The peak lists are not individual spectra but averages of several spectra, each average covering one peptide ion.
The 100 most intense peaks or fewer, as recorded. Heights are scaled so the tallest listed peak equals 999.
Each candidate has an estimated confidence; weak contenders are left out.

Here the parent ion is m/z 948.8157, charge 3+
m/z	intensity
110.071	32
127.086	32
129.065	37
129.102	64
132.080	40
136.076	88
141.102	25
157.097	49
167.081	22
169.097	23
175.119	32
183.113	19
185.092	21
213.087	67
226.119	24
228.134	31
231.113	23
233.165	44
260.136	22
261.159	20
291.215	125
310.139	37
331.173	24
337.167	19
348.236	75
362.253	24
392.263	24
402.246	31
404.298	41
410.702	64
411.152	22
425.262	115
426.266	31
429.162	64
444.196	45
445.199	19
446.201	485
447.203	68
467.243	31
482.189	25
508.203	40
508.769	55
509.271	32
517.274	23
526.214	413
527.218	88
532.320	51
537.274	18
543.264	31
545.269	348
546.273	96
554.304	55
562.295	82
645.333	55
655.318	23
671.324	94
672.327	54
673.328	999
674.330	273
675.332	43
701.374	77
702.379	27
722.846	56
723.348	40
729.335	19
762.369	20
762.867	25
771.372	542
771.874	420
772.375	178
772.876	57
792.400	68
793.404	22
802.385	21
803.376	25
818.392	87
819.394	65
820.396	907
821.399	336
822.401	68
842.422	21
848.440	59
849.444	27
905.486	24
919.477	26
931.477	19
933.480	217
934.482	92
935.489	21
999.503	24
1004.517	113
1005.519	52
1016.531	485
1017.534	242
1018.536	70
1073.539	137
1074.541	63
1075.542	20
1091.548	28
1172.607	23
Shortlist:
1) (+144.10)-DADVQFLASVLPPDTDPAFFEHLR | 99%
Elemental formula: C128[13C]3H194N31[15N]O39; Explained intensity: 85%; Order not fixed by the main ion series: V10-L11, P13-D16, H22-L23
Fragment matches: 673.328 b5; 820.396 b6; 771.372 y13(2+); 446.201 b3; 1016.531 y8; 771.874 y13(2+) iso1; 526.214 int(PPDTD); 545.269 b4; 821.399 b6 iso1; 674.330 b5 iso1; 1017.534 y8 iso1; 933.480 b7; 772.375 y13(2+) iso2; 1073.539 b9-18; 425.262 y3; 1004.517 b8; 546.273 b4 iso1; 934.482 b7 iso1; 527.218 int(PPDTD) iso1; 701.374 y5; 1018.536 y8 iso2; 447.203 b3 iso1; 822.401 b6 iso2; 792.400 a6; 213.087 int(PD); 429.162 int(PDTD); 1074.541 b9-18 iso1; 848.440 y6; 772.876 y13(2+) iso3; 722.846 y12(2+); 508.769 y8(2+); 645.333 a5; 554.304 y4; 1005.519 b8 iso1; 233.165 int(FL-28); 675.332 b5 iso2; 723.348 y12(2+) iso1; 310.139 int(PPD); 110.071 H immonium; 509.271 y8(2+) iso1; 175.119 y1; 426.266 y3 iso1; 228.134 int(VQ); 1091.548 b9; 849.444 y6 iso1; 702.379 y5 iso1; 919.477 y7; 803.376 b6-17; 141.102 int(PA-28); 762.867 y13-18(2+) iso1; 331.173 b2; 905.486 a7; 999.503 y8-17; 169.097 int(PA); 655.318 b5-18; 517.274 a4; 1172.607 b10-18; 793.404 a6 iso1; 260.136 b1; 185.092 int(PD-28); 935.489 b7 iso2; 802.385 b6-18; 762.369 y13-18(2+); 1075.542 b9-18 iso2; 261.159 int(FL); 729.335 int(PAFFEH); 537.274 y4-17

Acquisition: The sample was sourced from Plasmodium falciparum. Fragmented using HCD.